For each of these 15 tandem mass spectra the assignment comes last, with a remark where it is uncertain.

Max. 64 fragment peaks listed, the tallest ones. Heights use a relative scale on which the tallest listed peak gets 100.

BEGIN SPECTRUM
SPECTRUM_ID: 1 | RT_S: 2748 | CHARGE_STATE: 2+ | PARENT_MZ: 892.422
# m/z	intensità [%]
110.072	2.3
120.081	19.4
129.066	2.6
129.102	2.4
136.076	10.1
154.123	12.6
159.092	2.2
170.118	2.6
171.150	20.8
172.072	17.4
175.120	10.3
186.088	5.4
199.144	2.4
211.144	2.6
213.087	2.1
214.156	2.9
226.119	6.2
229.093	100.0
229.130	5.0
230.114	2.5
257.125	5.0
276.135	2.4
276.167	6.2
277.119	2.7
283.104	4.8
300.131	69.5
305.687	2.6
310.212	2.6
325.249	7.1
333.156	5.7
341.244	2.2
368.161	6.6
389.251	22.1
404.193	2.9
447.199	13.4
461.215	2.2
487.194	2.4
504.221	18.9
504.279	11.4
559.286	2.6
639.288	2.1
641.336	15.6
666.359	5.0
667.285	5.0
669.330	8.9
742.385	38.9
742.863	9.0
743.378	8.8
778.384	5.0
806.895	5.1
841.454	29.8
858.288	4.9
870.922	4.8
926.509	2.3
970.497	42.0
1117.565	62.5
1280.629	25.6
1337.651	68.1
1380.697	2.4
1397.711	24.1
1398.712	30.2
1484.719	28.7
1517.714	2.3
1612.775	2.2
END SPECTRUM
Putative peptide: (+43.01)-GAGAFGYFEVTHDITR
Certainty: fairly high, 90%
Close rivals: none
Labelled peaks: {"y1": 175.120, "y2": 276.167, "y3": 389.251, "y4": 504.279, "y5": 641.336, "y6": 742.385, "y7": 841.454, "y8": 970.497, "y9": 1117.565, "y9²⁺": 559.286, "y10": 1280.629, "y11": 1337.651, "y11²⁺": 669.330, "y12": 1484.719, "y12²⁺": 742.863, "y13²⁺": 778.384, "y14": 1612.775, "y14²⁺": 806.895, "b2": 172.072, "b3": 229.093, "b4": 300.131, "b5": 447.199, "b6": 504.221, "b7": 667.285, "a7": 639.288, "AG internal": 129.066, "GAF internal": 276.135, "FE internal": 277.119, "GAFG internal": 333.156, "FGY internal": 368.161, "immonium H": 110.072, "immonium F": 120.081, "immonium Y": 136.076}

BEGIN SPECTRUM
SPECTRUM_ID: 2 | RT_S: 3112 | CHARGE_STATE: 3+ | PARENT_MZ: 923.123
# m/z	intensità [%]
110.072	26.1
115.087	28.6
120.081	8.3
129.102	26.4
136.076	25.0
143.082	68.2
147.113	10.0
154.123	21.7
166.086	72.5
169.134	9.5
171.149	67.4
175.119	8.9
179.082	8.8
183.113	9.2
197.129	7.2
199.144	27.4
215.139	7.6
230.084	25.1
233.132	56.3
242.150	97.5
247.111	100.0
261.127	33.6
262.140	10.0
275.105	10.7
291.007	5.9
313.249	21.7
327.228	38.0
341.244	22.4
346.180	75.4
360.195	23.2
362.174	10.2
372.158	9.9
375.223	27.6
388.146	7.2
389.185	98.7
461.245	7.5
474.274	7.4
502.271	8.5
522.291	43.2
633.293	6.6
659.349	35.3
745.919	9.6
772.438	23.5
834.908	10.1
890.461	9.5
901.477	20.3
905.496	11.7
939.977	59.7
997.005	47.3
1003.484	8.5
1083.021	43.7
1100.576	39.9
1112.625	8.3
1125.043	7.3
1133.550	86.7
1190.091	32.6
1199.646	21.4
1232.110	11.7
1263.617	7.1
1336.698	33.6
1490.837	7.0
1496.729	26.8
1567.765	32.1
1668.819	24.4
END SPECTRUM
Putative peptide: (+43.01)-VVM(+15.99)ITGDNPLTAC(+57.02)HVAQELHFIDK
Certainty: fairly high, 85%
Close rivals: another sequence or form [very low, 15%]
Labelled peaks: {"y1": 147.113, "y2": 262.140, "y3": 375.223, "y4": 522.291, "y5": 659.349, "y6": 772.438, "y7": 901.477, "y9": 1100.576, "y10": 1199.646, "y11": 1336.698, "y12": 1496.729, "y13": 1567.765, "y14": 1668.819, "y14²⁺": 834.908, "y16²⁺": 939.977, "y17²⁺": 997.005, "y19²⁺": 1083.021, "y20²⁺": 1133.550, "y21²⁺": 1190.091, "y22²⁺": 1263.617, "b1": 143.082, "b2": 242.150, "b3": 389.185, "b4": 502.271, "y1-H2O": 129.102, "y20-NH3²⁺": 1125.043, "a1": 115.087, "a4": 474.274, "IT-H2O internal": 197.129, "IT internal": 215.139, "M(+15.99)I-CO internal": 233.132, "VM(+15.99) internal": 247.111, "M(+15.99)I internal": 261.127, "VM(+15.99)I internal": 360.195, "M(+15.99)IT internal": 362.174, "TGDN internal": 388.146, "VM(+15.99)IT internal": 461.245, "immonium H": 110.072, "immonium F": 120.081}

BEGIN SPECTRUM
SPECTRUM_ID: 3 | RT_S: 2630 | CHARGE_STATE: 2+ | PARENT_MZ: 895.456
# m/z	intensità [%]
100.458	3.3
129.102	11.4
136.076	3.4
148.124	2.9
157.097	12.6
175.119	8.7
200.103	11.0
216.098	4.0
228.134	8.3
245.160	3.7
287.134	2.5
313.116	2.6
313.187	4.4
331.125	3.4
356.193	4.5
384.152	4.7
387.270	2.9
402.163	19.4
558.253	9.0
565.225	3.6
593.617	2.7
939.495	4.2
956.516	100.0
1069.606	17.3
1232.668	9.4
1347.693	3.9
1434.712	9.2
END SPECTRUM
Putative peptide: (+43.01)-IAQSDYIPTQQDVLR
Certainty: fairly high, 85%
Close rivals: another sequence or form [very low, 15%]
Labelled peaks: {"y1": 175.119, "y3": 387.270, "y8": 956.516, "y9": 1069.606, "y10": 1232.668, "y11": 1347.693, "y12": 1434.712, "b1": 157.097, "b2": 228.134, "b3": 356.193, "b5": 558.253, "y8-NH3": 939.495, "a1": 129.102, "AQ internal": 200.103, "QS internal": 216.098, "AQS internal": 287.134, "QSD-H2O internal": 313.116, "QSD internal": 331.125, "AQSD internal": 402.163, "immonium Y": 136.076}

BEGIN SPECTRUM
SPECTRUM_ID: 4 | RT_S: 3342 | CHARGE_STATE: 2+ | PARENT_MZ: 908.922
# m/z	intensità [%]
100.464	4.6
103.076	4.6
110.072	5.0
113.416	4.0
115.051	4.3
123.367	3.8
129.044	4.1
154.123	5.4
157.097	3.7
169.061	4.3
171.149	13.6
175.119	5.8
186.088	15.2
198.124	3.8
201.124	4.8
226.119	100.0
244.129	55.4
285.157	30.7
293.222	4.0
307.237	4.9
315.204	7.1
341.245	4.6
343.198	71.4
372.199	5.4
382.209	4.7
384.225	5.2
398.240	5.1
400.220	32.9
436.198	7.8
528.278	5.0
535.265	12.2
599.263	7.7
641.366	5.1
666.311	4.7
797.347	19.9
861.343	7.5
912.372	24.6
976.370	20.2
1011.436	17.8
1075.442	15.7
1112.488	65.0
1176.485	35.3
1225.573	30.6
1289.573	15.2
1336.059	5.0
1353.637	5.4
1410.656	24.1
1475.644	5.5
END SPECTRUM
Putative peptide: (+43.01)-TVVGQITVDMMYGGM(+15.99)R
Certainty: fairly high, 90%
Close rivals: none
Labelled peaks: {"y1": 175.119, "y4": 436.198, "y5": 599.263, "y7": 861.343, "y8": 976.370, "y9": 1075.442, "y10": 1176.485, "y11": 1289.573, "b2": 244.129, "b3": 343.198, "b4": 400.220, "b5": 528.278, "b6": 641.366, "y4-CH4SO": 372.199, "y5-CH4SO": 535.265, "y7-CH4SO": 797.347, "y8-CH4SO": 912.372, "y9-CH4SO": 1011.436, "y10-CH4SO": 1112.488, "y11-CH4SO": 1225.573, "y12-CH4SO": 1353.637, "y13-CH4SO": 1410.656, "b2-H2O": 226.119, "b4-H2O": 382.209, "a3": 315.204, "GG internal": 115.051, "VG internal": 157.097, "GQ internal": 186.088, "TV internal": 201.124, "VGQ internal": 285.157, "VVGQ internal": 384.225, "VGQI internal": 398.240}

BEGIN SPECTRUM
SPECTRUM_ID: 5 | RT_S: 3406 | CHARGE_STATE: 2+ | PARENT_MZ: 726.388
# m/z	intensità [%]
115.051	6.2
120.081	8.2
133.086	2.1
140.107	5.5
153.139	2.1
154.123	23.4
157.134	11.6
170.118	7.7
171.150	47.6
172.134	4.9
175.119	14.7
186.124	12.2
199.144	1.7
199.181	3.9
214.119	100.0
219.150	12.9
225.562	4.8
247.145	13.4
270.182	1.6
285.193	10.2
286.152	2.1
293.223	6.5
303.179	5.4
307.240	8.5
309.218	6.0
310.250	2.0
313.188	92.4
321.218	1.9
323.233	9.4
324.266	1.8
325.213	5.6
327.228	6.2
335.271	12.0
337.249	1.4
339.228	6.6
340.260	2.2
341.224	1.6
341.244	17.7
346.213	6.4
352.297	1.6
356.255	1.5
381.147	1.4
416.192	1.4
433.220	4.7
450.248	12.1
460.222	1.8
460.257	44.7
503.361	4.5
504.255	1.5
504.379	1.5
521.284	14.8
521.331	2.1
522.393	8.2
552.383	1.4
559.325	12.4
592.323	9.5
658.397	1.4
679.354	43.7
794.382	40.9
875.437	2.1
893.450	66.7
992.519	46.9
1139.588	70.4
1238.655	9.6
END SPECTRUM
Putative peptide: (+43.01)-AVVFVVDSAAFQR
Certainty: fairly high, 90%
Close rivals: none
Labelled peaks: {"y1": 175.119, "y2": 303.179, "y3": 450.248, "y4": 521.284, "y5": 592.323, "y6": 679.354, "y7": 794.382, "y8": 893.450, "y9": 992.519, "y10": 1139.588, "y11": 1238.655, "b1": 115.051, "b2": 214.119, "b3": 313.188, "b4": 460.257, "b5": 559.325, "b6": 658.397, "y2-NH3": 286.152, "y3-NH3": 433.220, "y4-NH3": 504.255, "y8-H2O": 875.437, "a2": 186.124, "a3": 285.193, "VV-CO internal": 171.150, "VV internal": 199.144, "VF-CO internal": 219.150, "VF internal": 247.145, "VVF internal": 346.213, "immonium F": 120.081}

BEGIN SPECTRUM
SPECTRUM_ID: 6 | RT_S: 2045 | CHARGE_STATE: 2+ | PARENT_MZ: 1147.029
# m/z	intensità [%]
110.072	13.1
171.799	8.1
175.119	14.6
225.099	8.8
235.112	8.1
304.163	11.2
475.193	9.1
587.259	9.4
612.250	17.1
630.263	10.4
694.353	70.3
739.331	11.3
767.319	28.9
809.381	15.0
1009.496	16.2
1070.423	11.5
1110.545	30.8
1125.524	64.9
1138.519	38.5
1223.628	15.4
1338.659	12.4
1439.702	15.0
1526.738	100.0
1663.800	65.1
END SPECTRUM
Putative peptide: (+43.01)-FQSSHHSTDITSLDQYVER
Certainty: fairly high, 90%
Close rivals: none
Labelled peaks: {"y1": 175.119, "y2": 304.163, "y5": 694.353, "y6": 809.381, "y8": 1009.496, "y9": 1110.545, "y10": 1223.628, "y11": 1338.659, "y12": 1439.702, "y13": 1526.738, "y14": 1663.800, "b5": 630.263, "b6": 767.319, "b9": 1070.423, "b4-H2O": 475.193, "b5-H2O": 612.250, "a6": 739.331, "p-NH3²⁺": 1138.519, "SH internal": 225.099, "immonium H": 110.072}

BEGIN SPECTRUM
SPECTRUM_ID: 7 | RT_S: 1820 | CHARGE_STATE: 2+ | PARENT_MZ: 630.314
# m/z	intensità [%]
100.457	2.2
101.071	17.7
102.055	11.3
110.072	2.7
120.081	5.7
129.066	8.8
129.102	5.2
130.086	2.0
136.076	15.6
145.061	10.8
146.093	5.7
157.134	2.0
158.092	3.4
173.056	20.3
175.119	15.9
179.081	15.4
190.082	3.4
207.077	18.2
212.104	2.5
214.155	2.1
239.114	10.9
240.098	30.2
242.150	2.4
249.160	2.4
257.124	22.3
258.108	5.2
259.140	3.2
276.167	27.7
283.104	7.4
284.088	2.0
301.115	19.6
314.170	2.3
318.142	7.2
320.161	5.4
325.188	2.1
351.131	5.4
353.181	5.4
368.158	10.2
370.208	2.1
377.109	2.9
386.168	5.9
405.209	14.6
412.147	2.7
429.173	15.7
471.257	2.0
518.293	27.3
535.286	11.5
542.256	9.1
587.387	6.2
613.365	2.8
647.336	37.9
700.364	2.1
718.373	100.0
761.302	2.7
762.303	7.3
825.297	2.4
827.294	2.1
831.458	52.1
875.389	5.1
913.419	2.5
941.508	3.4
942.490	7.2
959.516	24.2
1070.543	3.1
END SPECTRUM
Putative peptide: (+43.01)-EQQLAEIETR
Certainty: fairly high, 90%
Close rivals: none
Labelled peaks: {"y1": 175.119, "y2": 276.167, "y3": 405.209, "y4": 518.293, "y5": 647.336, "y6": 718.373, "y7": 831.458, "y8": 959.516, "b1": 173.056, "b2": 301.115, "b3": 429.173, "b4": 542.256, "y1-NH3": 158.092, "y2-NH3": 259.140, "y6-H2O": 700.364, "y8-H2O": 941.508, "y8-NH3": 942.490, "y8-H2O²⁺": 471.257, "y9-NH3": 1070.543, "y9-H2O²⁺": 535.286, "b2-H2O": 283.104, "b2-NH3": 284.088, "b3-NH3": 412.147, "a1": 145.061, "QL-CO internal": 214.155, "QL internal": 242.150, "QQ internal": 257.124, "LAE internal": 314.170, "QQL internal": 370.208, "immonium Q": 101.071, "immonium E": 102.055}

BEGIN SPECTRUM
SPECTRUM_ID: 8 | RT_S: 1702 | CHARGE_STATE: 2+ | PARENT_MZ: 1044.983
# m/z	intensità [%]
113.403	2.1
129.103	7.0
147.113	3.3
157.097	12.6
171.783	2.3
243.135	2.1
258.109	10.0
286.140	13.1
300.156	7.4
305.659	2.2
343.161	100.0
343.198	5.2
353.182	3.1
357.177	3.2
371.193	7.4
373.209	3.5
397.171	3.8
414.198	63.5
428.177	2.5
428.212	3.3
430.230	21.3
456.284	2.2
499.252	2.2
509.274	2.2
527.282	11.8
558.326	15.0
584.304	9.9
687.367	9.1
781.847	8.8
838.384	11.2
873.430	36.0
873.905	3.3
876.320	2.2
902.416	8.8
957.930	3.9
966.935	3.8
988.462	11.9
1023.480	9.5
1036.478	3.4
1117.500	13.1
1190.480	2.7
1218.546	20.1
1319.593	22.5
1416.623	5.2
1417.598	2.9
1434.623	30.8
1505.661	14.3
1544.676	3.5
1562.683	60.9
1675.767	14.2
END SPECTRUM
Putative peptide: (+43.01)-LEGALGADTTEDGEEKGPEK
Certainty: medium, 75%
Close rivals: another sequence or form [very low, 25%]
Labelled peaks: {"y1": 147.113, "y3": 373.209, "y4": 430.230, "y5": 558.326, "y6": 687.367, "y8": 873.430, "y9": 988.462, "y10": 1117.500, "y11": 1218.546, "y12": 1319.593, "y13": 1434.623, "y14": 1505.661, "y15": 1562.683, "y15²⁺": 781.847, "y16": 1675.767, "y16²⁺": 838.384, "y17²⁺": 873.905, "y18²⁺": 902.416, "y19²⁺": 966.935, "b1": 157.097, "b2": 286.140, "b3": 343.161, "b4": 414.198, "b5": 527.282, "b6": 584.304, "y13-H2O": 1416.623, "y13-NH3": 1417.598, "y15-H2O": 1544.676, "y19-H2O²⁺": 957.930, "b5-H2O": 509.274, "a1": 129.103, "p-NH3²⁺": 1036.478, "EGA internal": 258.109, "LGAD internal": 357.177, "EGAL internal": 371.193}

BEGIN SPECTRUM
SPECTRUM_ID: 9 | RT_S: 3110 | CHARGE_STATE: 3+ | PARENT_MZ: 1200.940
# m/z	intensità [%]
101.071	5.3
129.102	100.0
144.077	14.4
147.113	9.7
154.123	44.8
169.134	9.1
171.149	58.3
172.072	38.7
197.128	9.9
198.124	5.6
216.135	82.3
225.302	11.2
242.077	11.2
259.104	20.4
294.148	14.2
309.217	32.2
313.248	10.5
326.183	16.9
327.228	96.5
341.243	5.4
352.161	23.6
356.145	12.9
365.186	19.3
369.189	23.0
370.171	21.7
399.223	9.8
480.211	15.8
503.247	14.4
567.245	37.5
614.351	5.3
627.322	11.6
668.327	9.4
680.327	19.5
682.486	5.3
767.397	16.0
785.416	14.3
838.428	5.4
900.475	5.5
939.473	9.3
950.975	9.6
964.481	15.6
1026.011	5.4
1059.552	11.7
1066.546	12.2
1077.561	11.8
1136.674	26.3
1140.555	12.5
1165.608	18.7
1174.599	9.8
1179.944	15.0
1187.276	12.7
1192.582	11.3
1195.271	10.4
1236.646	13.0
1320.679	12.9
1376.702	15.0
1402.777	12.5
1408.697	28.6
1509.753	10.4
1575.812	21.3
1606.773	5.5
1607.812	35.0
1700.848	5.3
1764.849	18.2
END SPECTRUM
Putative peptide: (+43.01)-QSKPVTTPEEIAQVATISANGDKDIGNIISDAM(+15.99)K
Certainty: fairly high, 90%
Close rivals: none
Labelled peaks: {"y1": 147.113, "y2": 294.148, "y3": 365.186, "y4": 480.211, "y5": 567.245, "y6": 680.327, "y9": 964.481, "y10": 1077.561, "y11": 1192.582, "y12": 1320.679, "y15": 1606.773, "y17": 1764.849, "y18²⁺": 939.473, "y23²⁺": 1174.599, "y27²⁺": 1408.697, "y29²⁺": 1509.753, "y31²⁺": 1607.812, "b1": 172.072, "b2": 259.104, "b7": 785.416, "b10": 1140.555, "b11²⁺": 627.322, "y1-H2O": 129.102, "y5-CH4SO": 503.247, "y9-CH4SO": 900.475, "y10-H2O": 1059.552, "y17-CH4SO": 1700.848, "y27-CH4SO²⁺": 1376.702, "y31-CH4SO²⁺": 1575.812, "b2-NH3": 242.077, "b3-H2O": 369.189, "b3-NH3": 370.171, "a1": 144.077, "p-NH3³⁺": 1195.271, "PV-CO internal": 169.134, "PV internal": 197.128, "SK-H2O internal": 198.124, "SK internal": 216.135, "PEE internal": 356.145, "PVTT internal": 399.223, "PEEIAQ internal": 668.327, "immonium Q": 101.071}

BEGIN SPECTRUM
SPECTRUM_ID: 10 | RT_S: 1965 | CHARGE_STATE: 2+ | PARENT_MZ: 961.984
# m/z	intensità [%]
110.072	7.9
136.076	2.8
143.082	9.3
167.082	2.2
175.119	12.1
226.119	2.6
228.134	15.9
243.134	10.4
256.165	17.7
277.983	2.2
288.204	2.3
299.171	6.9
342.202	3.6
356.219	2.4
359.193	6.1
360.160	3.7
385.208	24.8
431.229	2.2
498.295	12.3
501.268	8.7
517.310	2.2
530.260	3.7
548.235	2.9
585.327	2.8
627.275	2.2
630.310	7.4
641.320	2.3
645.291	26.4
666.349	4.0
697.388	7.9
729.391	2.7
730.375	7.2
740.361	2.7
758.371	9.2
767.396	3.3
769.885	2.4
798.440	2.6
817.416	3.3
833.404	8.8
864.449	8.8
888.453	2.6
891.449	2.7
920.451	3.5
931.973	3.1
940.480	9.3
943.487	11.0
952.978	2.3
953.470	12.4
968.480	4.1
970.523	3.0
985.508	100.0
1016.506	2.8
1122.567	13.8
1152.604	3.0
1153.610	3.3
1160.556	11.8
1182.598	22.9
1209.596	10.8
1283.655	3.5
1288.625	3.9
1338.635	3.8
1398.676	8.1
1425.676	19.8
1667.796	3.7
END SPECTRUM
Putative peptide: (+43.01)-VLELSESHPANGEQTIR
Certainty: fairly high, 90%
Close rivals: none
Labelled peaks: {"y1": 175.119, "y2": 288.204, "y4": 517.310, "y7": 817.416, "y8": 888.453, "y9": 985.508, "y10": 1122.567, "y11": 1209.596, "y12": 1338.635, "y13": 1425.676, "y14²⁺": 769.885, "y15": 1667.796, "b1": 143.082, "b2": 256.165, "b3": 385.208, "b4": 498.295, "b5": 585.327, "y9-NH3": 968.480, "b8-H2O": 920.451, "b12-H2O²⁺": 630.310, "p-H2O²⁺": 952.978, "p-NH3²⁺": 953.470, "LE internal": 243.134, "LEL internal": 356.219, "immonium H": 110.072}

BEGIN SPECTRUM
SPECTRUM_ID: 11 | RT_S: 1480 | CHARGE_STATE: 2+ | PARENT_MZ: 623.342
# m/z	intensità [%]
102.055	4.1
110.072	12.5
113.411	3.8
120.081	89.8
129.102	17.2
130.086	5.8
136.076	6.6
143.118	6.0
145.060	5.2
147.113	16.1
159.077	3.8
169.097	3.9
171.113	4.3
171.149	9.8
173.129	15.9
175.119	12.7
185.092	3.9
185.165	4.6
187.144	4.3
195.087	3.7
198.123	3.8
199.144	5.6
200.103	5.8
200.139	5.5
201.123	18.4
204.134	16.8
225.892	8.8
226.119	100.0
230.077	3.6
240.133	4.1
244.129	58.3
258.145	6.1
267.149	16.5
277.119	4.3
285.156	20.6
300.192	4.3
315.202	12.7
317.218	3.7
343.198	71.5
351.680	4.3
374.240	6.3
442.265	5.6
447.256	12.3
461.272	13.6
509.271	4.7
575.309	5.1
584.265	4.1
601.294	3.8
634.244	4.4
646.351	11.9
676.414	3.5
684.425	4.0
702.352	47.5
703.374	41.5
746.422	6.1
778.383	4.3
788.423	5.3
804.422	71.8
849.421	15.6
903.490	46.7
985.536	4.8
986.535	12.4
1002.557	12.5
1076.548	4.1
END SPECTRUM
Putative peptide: (+43.01)-TVVVTGANSGIGK
Certainty: fairly high, 90%
Close rivals: none
Labelled peaks: {"y1": 147.113, "y2": 204.134, "y3": 317.218, "y4": 374.240, "y5": 461.272, "y6": 575.309, "y7": 646.351, "y8": 703.374, "y9": 804.422, "y10": 903.490, "y11": 1002.557, "b1": 145.060, "b2": 244.129, "b3": 343.198, "b4": 442.265, "y1-H2O": 129.102, "y1-NH3": 130.086, "y3-NH3": 300.192, "y11-NH3": 985.536, "b2-H2O": 226.119, "a3": 315.202, "GI-CO internal": 143.118, "TG internal": 159.077, "GI internal": 171.113, "VV-CO internal": 171.149, "VT-CO internal": 173.129, "VV internal": 199.144, "VT internal": 201.123, "VTG-H2O internal": 240.133, "VTG internal": 258.145}

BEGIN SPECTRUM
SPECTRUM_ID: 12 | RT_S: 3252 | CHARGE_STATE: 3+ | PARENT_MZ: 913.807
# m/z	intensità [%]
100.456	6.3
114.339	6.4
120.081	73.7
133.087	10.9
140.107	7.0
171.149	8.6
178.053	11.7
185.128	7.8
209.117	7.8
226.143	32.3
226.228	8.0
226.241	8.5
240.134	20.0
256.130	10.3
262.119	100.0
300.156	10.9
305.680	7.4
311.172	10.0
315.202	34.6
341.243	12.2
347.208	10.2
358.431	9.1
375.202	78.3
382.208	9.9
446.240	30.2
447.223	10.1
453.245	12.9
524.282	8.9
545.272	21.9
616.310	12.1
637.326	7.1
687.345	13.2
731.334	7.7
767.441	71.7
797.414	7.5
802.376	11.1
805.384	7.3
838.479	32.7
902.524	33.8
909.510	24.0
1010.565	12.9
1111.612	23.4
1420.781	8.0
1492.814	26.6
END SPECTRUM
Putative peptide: (+43.01)-AFLADPSAFAAAAPAAAATTAAPAAAAAPAK
Certainty: low, 40%
Close rivals: another sequence or form [low, 60%]
Labelled peaks: {"y3": 315.202, "y9": 767.441, "y10": 838.479, "y11": 909.510, "y12": 1010.565, "y13": 1111.612, "y18": 1492.814, "b2": 262.119, "b3": 375.202, "b4": 446.240, "a3": 347.208, "LA internal": 185.128, "AAP internal": 240.134, "PSA internal": 256.130, "LAD internal": 300.156, "AAAP internal": 311.172, "PAAAA internal": 382.208, "FLAD internal": 447.223, "PAAAAA internal": 453.245, "PSAFAA internal": 545.272, "immonium F": 120.081}

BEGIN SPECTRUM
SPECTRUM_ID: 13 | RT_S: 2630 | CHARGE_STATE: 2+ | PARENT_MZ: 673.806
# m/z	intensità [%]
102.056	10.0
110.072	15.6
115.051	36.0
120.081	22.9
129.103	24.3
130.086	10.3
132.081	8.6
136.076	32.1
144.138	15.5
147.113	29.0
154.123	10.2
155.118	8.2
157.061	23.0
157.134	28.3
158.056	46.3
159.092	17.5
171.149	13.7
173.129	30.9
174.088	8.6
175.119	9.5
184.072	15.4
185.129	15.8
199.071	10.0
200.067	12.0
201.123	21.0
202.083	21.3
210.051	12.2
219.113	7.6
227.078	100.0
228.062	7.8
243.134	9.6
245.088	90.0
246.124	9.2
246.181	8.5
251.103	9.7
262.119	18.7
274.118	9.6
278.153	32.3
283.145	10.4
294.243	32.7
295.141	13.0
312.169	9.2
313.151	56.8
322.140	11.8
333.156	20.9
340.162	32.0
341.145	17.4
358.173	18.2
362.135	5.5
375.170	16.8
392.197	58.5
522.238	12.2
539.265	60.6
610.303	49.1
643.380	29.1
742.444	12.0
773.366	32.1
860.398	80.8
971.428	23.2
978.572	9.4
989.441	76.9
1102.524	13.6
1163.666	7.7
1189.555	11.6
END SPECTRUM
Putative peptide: (+43.01)-NSLESYAFNMK
Certainty: fairly high, 90%
Close rivals: none
Labelled peaks: {"y1": 147.113, "y2": 278.153, "y3": 392.197, "y4": 539.265, "y5": 610.303, "y6": 773.366, "y7": 860.398, "y8": 989.441, "y9": 1102.524, "y10": 1189.555, "b1": 158.056, "b2": 245.088, "b3": 358.173, "y1-H2O": 129.103, "y1-NH3": 130.086, "y3-NH3": 375.170, "y4-NH3": 522.238, "y8-H2O": 971.428, "b2-H2O": 227.078, "b2-NH3": 228.062, "b3-H2O": 340.162, "b3-NH3": 341.145, "SL-CO internal": 173.129, "SL internal": 201.123, "AF internal": 219.113, "LE internal": 243.134, "SY internal": 251.103, "FN internal": 262.119, "SYA internal": 322.140, "AFN internal": 333.156, "immonium E": 102.056, "immonium F": 120.081, "immonium Y": 136.076}

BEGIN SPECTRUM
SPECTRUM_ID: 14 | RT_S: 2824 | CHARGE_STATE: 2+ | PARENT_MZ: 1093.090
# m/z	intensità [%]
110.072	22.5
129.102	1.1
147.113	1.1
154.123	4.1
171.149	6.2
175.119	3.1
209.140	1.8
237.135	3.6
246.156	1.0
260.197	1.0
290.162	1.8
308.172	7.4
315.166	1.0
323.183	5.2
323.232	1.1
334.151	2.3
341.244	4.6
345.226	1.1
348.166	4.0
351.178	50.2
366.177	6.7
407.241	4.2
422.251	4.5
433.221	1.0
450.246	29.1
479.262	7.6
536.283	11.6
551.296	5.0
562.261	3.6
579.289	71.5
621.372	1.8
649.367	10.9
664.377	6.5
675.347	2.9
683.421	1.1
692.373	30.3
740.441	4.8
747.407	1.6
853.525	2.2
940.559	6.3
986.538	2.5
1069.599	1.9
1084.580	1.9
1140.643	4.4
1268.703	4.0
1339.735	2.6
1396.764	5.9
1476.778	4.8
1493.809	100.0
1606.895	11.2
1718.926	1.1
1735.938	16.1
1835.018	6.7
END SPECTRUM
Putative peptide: (+43.01)-GIHVEIPGAQAESLGPLQVAR
Certainty: fairly high, 90%
Close rivals: none
Labelled peaks: {"y1": 175.119, "y2": 246.156, "y3": 345.226, "y6": 683.421, "y7": 740.441, "y8": 853.525, "y9": 940.559, "y10": 1069.599, "y11": 1140.643, "y12": 1268.703, "y13": 1339.735, "y14": 1396.764, "y15": 1493.809, "y15²⁺": 747.407, "y16": 1606.895, "y17": 1735.938, "y18": 1835.018, "y19²⁺": 986.538, "b3": 351.178, "b4": 450.246, "b5": 579.289, "b6": 692.373, "y15-NH3": 1476.778, "a3": 323.183, "a4": 422.251, "a5": 551.296, "a6": 664.377, "p-NH3²⁺": 1084.580, "HV-CO internal": 209.140, "HV internal": 237.135, "HVE-H2O internal": 348.166, "HVE internal": 366.177, "IHVE internal": 479.262, "immonium H": 110.072}

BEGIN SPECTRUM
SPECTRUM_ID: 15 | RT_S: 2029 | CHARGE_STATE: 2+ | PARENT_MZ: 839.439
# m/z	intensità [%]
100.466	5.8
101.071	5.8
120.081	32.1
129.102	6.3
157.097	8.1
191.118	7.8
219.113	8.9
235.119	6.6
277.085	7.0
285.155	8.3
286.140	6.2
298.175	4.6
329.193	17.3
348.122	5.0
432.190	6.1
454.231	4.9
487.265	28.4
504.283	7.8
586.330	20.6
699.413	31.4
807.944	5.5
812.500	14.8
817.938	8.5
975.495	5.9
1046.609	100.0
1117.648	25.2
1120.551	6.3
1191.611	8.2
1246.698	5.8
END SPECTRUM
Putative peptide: (+43.01)-LQM(+15.99)EAPHIIVGTPGR
Certainty: fairly high, 85%
Close rivals: another sequence or form [very low, 15%]
Labelled peaks: {"y3": 329.193, "y5": 487.265, "y6": 586.330, "y7": 699.413, "y8": 812.500, "y10": 1046.609, "y11": 1117.648, "y12": 1246.698, "b1": 157.097, "b2": 285.155, "b3": 432.190, "b10": 1191.611, "a1": 129.102, "PH internal": 235.119, "M(+15.99)E internal": 277.085, "M(+15.99)EA internal": 348.122, "immonium Q": 101.071}

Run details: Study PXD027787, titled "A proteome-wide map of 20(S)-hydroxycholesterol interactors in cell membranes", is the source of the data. Origin (species): Mus musculus. Experimental condition: strain: NIH3T3; material: cell lysate; extract: biotinylated 20(S)-hydroxycholesterol probe pulldown. The proteins were cleaved with trypsin. Acquired with HCD fragmentation.